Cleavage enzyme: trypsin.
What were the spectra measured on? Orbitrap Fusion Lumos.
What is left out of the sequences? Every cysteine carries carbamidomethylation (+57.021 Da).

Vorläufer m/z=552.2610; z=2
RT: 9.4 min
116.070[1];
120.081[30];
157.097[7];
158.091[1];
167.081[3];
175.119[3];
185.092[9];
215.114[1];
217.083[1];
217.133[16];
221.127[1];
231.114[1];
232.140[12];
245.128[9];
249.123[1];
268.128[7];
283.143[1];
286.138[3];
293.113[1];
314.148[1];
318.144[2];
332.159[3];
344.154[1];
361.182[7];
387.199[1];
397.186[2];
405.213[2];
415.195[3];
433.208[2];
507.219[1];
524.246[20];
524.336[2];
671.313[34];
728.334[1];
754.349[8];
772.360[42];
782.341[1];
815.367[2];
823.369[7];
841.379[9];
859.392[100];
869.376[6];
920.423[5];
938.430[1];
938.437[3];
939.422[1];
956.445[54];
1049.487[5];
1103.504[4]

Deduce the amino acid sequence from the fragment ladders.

The neutral mass of the precursor (m/z 552.2610, 2+) is 1102.507 Da.

From the C-terminus, the y series, with water plus one proton (19.018) as its origin:
y1 175.119: +156.101 = R
y2 232.140: +57.021 = G
y3 361.182: +129.042 = E
y4 524.246: +163.064 = Y
y5 671.313: +147.067 = F
y6 772.360: +101.047 = T
y7 859.392: +87.032 = S
y8 956.445: +97.053 = P
Taking the last y ion from MH+ leaves 147.07 = F

From the N-terminus, the b series, with one proton (1.007) as its origin:
b2 245.128: +244.121 = a gap, perhaps F + P, or L/I + M
b3 332.159: +87.031 = S
b4 433.208: +101.049 = T

The peptide that matches is FPSTFYEGR, with a calculated mass of 1102.508 Da.

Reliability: 99%
Assignments:
mz,ion
859.392,y7+
956.445,y8+
772.360,y6+
671.313,y5+
120.081,imm(F)
524.246,y4+
217.133,a2+
232.140,y2+
185.092,int PS
245.128,b2+
841.379,y7-H2O+
754.349,y6-H2O+
157.097,int PS-CO
361.182,y3+
268.128,int PST-H2O
167.081,int PS-H2O
415.195,b4-H2O+
175.119,y1+
286.138,int PST
332.159,b3+
938.437,y8-H2O+
433.208,b4+
405.213,a4+
507.219,y4-NH3+
215.114,y2-NH3+
221.127,int TF-CO
231.114,int TF-H2O
158.091,y1-NH3+
249.123,int TF
344.154,y3-NH3+
939.422,y8-NH3+
314.148,b3-H2O+
293.113,int YE